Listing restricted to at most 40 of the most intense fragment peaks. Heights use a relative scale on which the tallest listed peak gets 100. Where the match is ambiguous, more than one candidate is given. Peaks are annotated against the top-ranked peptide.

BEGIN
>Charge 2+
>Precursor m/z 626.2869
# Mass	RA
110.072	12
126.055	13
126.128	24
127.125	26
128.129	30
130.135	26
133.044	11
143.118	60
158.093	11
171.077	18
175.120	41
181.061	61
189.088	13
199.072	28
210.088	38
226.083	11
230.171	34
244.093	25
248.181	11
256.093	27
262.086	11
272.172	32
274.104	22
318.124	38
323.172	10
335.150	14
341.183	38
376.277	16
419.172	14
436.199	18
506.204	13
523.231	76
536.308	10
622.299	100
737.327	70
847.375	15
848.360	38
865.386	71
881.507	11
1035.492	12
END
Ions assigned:
y1 175.120
y2 335.150
y3 436.199
y4 523.231
y5 622.299
y6 737.327
y7 865.386
y9 1035.492
b3 274.104
y1-17 158.093
y2-17 318.124
y3-17 419.172
y4-17 506.204
y7-18 847.375
y7-17 848.360
b2-18 199.072
b3-18 256.093
a2 189.088
QN(+0.98) internal 244.093
TC(+57.02) internal 262.086
imm(C(cam)) 133.044
Interpretation: ESGIQN(+0.98)VSTC(+57.02)R 99%
Formula: C48H82N16O21S; Backbone bonds with an ion: 9 of 10; Protein's organism: Mus musculus; Order taken from the database: E1-S2

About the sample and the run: The sample was prepared from Mus musculus. The sample: strain: C57BL/6J; material: pancreatic islets.